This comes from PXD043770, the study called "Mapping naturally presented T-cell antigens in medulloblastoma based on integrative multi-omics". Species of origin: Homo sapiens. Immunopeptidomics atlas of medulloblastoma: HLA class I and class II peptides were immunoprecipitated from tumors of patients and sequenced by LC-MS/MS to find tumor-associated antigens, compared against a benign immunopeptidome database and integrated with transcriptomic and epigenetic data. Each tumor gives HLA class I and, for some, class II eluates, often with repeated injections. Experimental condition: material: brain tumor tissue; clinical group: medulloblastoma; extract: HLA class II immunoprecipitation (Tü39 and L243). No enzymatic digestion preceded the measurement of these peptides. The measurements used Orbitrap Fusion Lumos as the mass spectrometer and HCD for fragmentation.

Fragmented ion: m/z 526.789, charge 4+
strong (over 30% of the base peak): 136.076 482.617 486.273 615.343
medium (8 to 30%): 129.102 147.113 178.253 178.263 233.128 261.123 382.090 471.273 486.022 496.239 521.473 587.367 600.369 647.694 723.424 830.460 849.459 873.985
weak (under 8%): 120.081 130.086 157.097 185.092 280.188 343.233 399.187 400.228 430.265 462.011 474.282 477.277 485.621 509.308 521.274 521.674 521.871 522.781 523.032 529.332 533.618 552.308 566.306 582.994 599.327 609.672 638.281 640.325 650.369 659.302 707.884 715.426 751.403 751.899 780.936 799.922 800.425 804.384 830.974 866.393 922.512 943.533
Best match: YPPSVDWRKKGNFVSPVK
Estimated confidence: near certain
Molecular formula: C99H150N26O25; Share of listed intensity explained: 62%; Bonds covered: 9 of 17; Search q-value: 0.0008; Protein match: Pro-cathepsin H (CTSH, P09668); Observed mass: 2103.127 Da; Stretches of unproven order: S4-V5, W7-F13, P16-V17
Marked peaks: 120.081 -> F immonium, 129.102 -> y1-H2O, 130.086 -> y1-NH3, 136.076 -> Y immonium, 147.113 -> y1, 157.097 -> int(PS-CO), 185.092 -> int(PS), 233.128 -> a2, 261.123 -> b2, 343.233 -> y3, 399.187 -> int(PSVD), 430.265 -> y4, 482.617 -> y12+++, 486.022 -> y17++++, 486.273 -> y17++++ 13C, 496.239 -> int(PPSVD), 529.332 -> y5, 582.994 -> y15+++, 615.343 -> y16+++, 647.694 -> y17+++, 659.302 -> b6, 723.424 -> y12++, 780.936 -> y13++, 873.985 -> y15++, 922.512 -> y16++